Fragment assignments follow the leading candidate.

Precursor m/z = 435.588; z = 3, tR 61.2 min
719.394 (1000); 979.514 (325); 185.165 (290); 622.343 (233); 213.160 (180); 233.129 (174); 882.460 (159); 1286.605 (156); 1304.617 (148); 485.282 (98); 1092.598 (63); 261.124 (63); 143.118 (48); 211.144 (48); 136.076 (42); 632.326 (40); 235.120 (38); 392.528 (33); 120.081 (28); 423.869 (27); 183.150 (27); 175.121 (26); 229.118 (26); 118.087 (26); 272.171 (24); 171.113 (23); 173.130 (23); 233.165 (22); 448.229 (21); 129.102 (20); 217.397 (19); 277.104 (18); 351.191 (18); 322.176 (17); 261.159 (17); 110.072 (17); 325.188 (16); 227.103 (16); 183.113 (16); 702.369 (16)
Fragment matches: 175.12 y1 +R | 272.17 y2 +P | 485.28 y4 +NV | 622.34 y5 +H | 719.39 y6 +P | 882.46 y7 +Y | 979.51 y8 +P | 1092.60 y9 +I | 213.16 b2 +IV | 702.37 y6-17 | 185.17 a2 | 183.15 int. IP-28 | 211.14 int. IP | 233.13 int. PY-28 | 235.12 int. PH | 261.12 int. PY | 448.23 int. PHNV | 110.07 H immonium | 136.08 Y immonium
Peptide call: IVIPYPHNVPR
Chance of being right: 99%
Elemental formula: C62H97N17O14; Calculated monoisotopic mass: 1303.7401 Da; Matched intensity: 79%; Cleavages seen: 8 of 10; Protein: T-cell immunomodulatory protein (ITFG1, Q8TB96); Residues: 543-553; Species: Homo sapiens; Measured neutral mass: 1303.742 Da

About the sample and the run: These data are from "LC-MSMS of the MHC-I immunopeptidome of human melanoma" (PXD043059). Sample origin: Homo sapiens. Sample details: extract: MHC class I immunoprecipitated peptides. The peptides were analyzed without enzymatic digestion. Mass spectrometer: orbitrap.